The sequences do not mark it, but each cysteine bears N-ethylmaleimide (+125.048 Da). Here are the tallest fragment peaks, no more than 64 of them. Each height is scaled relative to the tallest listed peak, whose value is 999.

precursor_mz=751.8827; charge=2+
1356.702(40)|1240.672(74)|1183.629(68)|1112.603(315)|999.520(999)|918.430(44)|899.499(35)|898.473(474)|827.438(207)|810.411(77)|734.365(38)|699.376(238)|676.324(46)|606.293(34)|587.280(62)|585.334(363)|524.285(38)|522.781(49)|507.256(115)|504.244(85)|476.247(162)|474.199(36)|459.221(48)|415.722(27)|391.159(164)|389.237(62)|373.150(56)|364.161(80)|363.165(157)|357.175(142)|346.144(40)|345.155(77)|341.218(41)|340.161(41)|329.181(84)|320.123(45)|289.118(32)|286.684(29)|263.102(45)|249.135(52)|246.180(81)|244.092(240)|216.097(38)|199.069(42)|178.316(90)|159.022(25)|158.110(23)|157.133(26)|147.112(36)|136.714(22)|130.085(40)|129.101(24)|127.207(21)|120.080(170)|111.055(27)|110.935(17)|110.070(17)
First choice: FN[Deamidated]GAITAQNPNQVK (confidence 98%)
Chemical formula: C65H103N19O22 | Bond coverage: 10 of 13 | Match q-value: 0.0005 | Residues the ladder does not order: F1-N2, P10-Q12
Interpreted peaks: [(120.080, "imm. F"), (129.101, "y(1)-18"), (130.085, "y(1)-17"), (147.112, "y(1)"), (244.092, "int(N[Deamidated]GA)"), (246.180, "y(2)"), (263.102, "b(2)"), (320.123, "b(3)"), (340.161, "int(QNP)"), (357.175, "int(N[Deamidated]GAI)"), (363.165, "a(4)"), (373.150, "b(4)-18"), (391.159, "b(4)"), (476.247, "a(5)"), (504.244, "b(5)"), (585.334, "y(5)"), (587.280, "b(6)-18"), (676.324, "b(7)"), (699.376, "y(6)"), (810.411, "y(7)-17"), (827.438, "y(7)"), (898.473, "y(8)"), (918.430, "b(9)"), (999.520, "y(9)"), (1112.603, "y(10)"), (1183.629, "y(11)"), (1240.672, "y(12)")]

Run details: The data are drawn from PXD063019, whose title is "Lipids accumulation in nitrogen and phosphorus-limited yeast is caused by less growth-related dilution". Species listed for the study: Yarrowia lipolytica and Rhodotorula toruloides. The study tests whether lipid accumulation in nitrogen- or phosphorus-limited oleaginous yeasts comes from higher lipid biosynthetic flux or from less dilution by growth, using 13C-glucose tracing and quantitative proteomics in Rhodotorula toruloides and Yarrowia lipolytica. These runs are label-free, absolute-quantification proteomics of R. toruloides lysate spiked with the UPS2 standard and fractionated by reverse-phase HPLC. Recorded for this sample: strain: IFO0880; material: cells; method: label-free data-dependent acquisition, Orbitrap Fusion Lumos. enzyme=trypsin. These are HCD spectra.